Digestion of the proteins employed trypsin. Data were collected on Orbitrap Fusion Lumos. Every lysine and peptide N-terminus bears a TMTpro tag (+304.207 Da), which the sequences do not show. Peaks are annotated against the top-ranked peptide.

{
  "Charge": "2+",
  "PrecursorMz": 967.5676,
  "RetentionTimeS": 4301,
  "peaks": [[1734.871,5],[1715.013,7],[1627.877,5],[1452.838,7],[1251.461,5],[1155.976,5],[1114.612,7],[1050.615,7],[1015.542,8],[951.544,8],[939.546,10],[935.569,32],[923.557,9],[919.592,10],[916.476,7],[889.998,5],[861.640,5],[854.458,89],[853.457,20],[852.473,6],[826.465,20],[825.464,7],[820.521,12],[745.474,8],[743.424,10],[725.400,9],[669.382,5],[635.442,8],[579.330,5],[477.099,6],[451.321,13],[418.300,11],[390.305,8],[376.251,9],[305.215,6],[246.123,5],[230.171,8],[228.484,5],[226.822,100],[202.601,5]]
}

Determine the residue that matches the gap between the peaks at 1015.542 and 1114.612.
The separation is 99.070, consistent with valine (V) at residue mass 99.068.

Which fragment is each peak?
precursor-CH4SO++ = 935.57, y1+ = 451.32, y5+ = 820.52, b1+ = 418.30, y6+ = 919.59, b6+ = 1015.54, y3+ = 635.44, b6-CH4SO+ = 951.54, a1+ = 390.31, b7+ = 1114.61, b5+ = 916.48, b7-CH4SO+ = 1050.62, y11-CH4SO+ = 1452.84, cleaved tag = 305.22

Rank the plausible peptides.
IM(+15.99)TSYVVGQALK - 99%

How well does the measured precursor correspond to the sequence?
Theory gives m/z 967.5675; the error is then +0.1 ppm.

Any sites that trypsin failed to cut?
Count: 0.